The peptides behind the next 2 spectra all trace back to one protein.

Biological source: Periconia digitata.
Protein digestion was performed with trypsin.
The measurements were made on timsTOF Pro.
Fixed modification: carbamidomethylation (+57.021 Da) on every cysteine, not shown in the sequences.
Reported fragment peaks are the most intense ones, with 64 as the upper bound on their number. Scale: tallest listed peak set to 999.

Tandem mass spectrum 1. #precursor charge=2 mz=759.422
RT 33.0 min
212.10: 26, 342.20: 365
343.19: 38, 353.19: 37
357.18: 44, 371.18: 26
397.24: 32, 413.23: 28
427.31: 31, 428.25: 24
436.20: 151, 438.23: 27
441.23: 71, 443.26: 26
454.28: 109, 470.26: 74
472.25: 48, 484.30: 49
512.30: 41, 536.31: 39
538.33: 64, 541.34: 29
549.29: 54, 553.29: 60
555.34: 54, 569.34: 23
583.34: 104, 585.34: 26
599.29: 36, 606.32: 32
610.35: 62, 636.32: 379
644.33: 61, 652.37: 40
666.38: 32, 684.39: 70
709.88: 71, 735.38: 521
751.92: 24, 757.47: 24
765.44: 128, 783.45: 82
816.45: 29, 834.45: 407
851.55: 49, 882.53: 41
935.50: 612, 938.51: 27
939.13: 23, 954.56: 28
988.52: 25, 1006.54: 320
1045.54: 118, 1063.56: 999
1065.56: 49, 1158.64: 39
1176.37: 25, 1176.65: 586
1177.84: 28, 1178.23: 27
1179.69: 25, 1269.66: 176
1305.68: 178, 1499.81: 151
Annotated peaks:
mz,ion
436.20,y4
549.29,y5
636.32,y6
735.38,y7
834.45,y8
935.50,y9
1006.54,y10
1063.56,y11
1176.65,y12
1305.68,y13
709.88,y14^2+
342.20,b3
512.30,b5
583.34,b6
684.39,b7
783.45,b8
882.53,b9
816.45,y8-H2O
988.52,y10-H2O
1045.54,y11-H2O
1158.64,y12-H2O
666.38,b7-H2O
765.44,b8-H2O
Peptide matches:
1) VIELGATVVSLSDSK	99%

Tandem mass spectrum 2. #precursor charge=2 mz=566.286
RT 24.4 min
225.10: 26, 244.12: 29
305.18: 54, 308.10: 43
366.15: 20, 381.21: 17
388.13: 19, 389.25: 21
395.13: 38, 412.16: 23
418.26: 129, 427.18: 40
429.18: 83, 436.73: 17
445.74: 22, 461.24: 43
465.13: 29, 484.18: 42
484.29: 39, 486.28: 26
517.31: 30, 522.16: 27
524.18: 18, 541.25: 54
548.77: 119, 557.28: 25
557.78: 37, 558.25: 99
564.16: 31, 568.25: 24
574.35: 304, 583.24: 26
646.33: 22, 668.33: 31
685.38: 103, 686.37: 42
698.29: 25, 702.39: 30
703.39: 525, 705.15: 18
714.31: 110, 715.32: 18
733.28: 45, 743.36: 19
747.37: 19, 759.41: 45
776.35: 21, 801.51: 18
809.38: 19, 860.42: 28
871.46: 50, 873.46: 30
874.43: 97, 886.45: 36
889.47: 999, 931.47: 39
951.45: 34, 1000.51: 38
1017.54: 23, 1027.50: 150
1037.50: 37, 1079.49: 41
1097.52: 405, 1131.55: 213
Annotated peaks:
mz,ion
305.18,y3
418.26,y4
574.35,y6
703.39,y7
889.47,y8
1017.54,y9
429.18,b3
714.31,b6
685.38,y7-H2O
686.37,y7-NH3
871.46,y8-H2O
1000.51,y9-NH3
412.16,b3-NH3
557.28,precursor-H2O^2+
Peptide matches:
1) NQWEGVLTGK	99%

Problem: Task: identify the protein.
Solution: Glutamate dehydrogenase (PDIGIT_LOCUS11818, A0A9W4UM32).

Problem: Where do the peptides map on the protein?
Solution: NQWEGVLTGK (173-182), VIELGATVVSLSDSK (239-253).

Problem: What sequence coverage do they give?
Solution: 25 of 451 residues; coverage 6%.